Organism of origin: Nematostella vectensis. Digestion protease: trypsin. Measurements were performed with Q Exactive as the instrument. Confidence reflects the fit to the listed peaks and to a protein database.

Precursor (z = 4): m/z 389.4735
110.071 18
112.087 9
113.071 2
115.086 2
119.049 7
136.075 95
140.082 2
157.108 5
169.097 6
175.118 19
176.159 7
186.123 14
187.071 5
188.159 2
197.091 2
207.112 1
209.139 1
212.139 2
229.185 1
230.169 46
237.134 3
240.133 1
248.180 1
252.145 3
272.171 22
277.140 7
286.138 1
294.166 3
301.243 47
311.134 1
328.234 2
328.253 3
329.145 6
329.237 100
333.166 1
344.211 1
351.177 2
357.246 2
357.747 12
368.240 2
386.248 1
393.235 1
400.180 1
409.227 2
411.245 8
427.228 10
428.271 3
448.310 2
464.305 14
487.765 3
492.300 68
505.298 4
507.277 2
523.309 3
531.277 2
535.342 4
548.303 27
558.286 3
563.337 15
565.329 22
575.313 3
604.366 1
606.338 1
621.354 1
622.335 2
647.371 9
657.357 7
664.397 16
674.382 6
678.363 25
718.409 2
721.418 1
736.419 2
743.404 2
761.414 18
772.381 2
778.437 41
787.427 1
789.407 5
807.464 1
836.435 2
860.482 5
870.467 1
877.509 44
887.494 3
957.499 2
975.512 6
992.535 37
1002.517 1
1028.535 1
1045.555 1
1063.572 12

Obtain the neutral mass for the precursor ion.
Neutral mass = 4 × (m/z − 1.00728) = 1553.865 Da.

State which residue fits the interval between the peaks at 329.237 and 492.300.
Gap of 163.063 observed, consistent with residue mass 163.063 for tyrosine (Y).

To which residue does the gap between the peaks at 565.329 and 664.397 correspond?
For a gap of 99.068, the match is valine (V), with residue mass 99.068.

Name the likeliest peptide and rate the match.
1. [TMT6plex]-VYADVNVHRPR [99%]

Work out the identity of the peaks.
y(1) 175.118
y(2) 272.171
y(3) 428.271
y(4) 565.329
y(5) 664.397
y(6) 778.437
y(7) 877.509
y(8) 992.535
y(9) 1063.572
b(1) 329.237
b(2) 492.300
b(3) 563.337
b(4) 678.363
y(1)-18 157.108
y(3)-17 411.245
y(4)-17 548.303
y(5)-17 647.371
y(6)-17 761.414
y(7)-17 860.482
y(8)-17 975.512
y(8)-18(2+) 487.765
y(9)-18 1045.555
a(1) 301.243
a(2) 464.305
a(3) 535.342
internal AD 187.071
internal VH-28 209.139
internal VH 237.134
internal ADV 286.138
internal HR 294.166
internal DVN 329.145
internal NVH 351.177
internal VHR 393.235
internal ADVN 400.180
internal NVHR 507.277
imm H 110.071
imm R-17 112.087
imm Y 136.075
whole tag 230.169

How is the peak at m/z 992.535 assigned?
The ion y(8) gives the peak at m/z 992.535; it corresponds to the last 8 residues (DVNVHRPR), charge 1+.